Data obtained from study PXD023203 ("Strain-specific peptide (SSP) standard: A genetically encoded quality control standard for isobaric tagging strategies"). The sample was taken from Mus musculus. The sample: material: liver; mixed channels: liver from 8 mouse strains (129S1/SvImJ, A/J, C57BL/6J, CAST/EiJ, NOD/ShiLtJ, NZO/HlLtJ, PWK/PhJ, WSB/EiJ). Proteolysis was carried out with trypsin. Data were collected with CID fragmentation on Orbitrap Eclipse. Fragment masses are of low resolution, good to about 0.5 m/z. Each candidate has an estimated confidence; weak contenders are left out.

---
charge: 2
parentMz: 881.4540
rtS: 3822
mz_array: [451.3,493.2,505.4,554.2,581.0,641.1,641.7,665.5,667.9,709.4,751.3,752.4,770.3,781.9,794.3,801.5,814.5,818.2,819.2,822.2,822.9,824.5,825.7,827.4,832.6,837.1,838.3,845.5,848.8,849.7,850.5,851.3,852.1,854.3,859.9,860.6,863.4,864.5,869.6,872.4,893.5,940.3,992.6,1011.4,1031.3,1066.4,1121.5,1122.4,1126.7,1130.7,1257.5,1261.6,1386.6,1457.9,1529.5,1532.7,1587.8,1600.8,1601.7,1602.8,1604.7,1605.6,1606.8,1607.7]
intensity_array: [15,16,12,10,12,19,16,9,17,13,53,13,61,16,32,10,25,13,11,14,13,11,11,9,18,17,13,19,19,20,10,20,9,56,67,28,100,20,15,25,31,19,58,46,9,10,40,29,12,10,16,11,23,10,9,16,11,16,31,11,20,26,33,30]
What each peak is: y1 (451.3) | y2 (554.2) | y4 (770.3) | y6 (940.3) | y7 (1011.4) | y9 (1257.5) | y10 (1386.6) | b4 (751.3) | b5 (822.2) | b6 (893.5) | b7 (992.6) | b8 (1121.5) | p-H2O 2+ (872.4) | b8 isotope (1122.4)
Top hit: (tmtpro)-AEMDAAVESCK(tmtpro)
Confidence: confident, 99%
Chemical formula: C61[13C]14H126N14[15N]4O25S2
Calculated mass: 1760.8934 Da
Explained intensity: 31%
Bonds covered: 9 of 10
Order taken from the database: M3-D4